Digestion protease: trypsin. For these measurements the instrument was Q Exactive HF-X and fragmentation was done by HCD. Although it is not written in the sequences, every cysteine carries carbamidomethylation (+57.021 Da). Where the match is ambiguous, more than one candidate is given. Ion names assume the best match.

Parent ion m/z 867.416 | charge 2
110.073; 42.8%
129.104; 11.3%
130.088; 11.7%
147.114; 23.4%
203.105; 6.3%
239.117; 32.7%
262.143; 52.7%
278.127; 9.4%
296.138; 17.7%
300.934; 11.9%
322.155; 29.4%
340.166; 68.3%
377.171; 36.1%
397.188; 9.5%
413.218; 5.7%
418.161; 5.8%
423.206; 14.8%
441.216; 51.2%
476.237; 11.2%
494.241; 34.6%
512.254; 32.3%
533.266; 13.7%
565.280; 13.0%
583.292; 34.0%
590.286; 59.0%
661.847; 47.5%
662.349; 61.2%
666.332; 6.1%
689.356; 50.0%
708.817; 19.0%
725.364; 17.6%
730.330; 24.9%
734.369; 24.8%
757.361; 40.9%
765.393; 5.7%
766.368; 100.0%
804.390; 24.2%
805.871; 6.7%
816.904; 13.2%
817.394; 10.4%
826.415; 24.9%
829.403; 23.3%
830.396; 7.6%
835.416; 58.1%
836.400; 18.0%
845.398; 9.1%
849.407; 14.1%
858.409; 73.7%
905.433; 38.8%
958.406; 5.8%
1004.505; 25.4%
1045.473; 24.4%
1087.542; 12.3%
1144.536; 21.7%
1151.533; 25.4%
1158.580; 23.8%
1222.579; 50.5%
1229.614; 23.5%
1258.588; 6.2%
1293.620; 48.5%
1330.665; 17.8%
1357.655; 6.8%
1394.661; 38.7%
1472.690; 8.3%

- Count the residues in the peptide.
  17 residues long.

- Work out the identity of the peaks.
  y_1 +K = 147.114, y_2 +D = 262.143, y_3 +D = 377.171, y_4 +V = 476.237, y_5 +G = 533.266, y_6 +G = 590.286, y_7 +V = 689.356, y_8 +D = 804.390, y_9 +T = 905.433, y_10 +V = 1004.505, y_11 +M[+15.9949] = 1151.533, y_12 +A = 1222.579, y_13 +A = 1293.620, y_14 +T = 1394.661, y_15²⁺ +H = 766.368, b_2 +TT = 203.105, b_3 +H = 340.166, b_4 +T = 441.216, b_5 +A = 512.254, b_6 +A = 583.292, b_7 +M[+15.9949] = 730.330, b_8 +V = 829.403, b_10 +TD = 1045.473, b_11 +V = 1144.536, b_13 +GG = 1258.588, b_14 +V = 1357.655, b_15 +D = 1472.690, y_1-H2O = 129.104, y_1-NH3 = 130.088, y_11-CH4SO = 1087.542, y_12-CH4SO = 1158.580, y_13-CH4SO = 1229.614, y_14-CH4SO = 1330.665, y_15-CH4SO²⁺ = 734.369, y_15-H2O²⁺ = 757.361, b_3-H2O = 322.155, b_4-H2O = 423.206, b_5-H2O = 494.241, b_6-H2O = 565.280, b_7-CH4SO = 666.332, a_4 = 413.218, precursor-CH4SO²⁺ = 835.416, precursor-H2O²⁺ = 858.409, int. TH = 239.117, imm H = 110.073

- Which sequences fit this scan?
  - TTHTAAM[+15.9949]VTDVGGVDDK (confident)

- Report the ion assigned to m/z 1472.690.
  At m/z 1472.690: b_15, corresponding to the first 15 residues (TTHTAAMVTDVGGVD), charge 1+.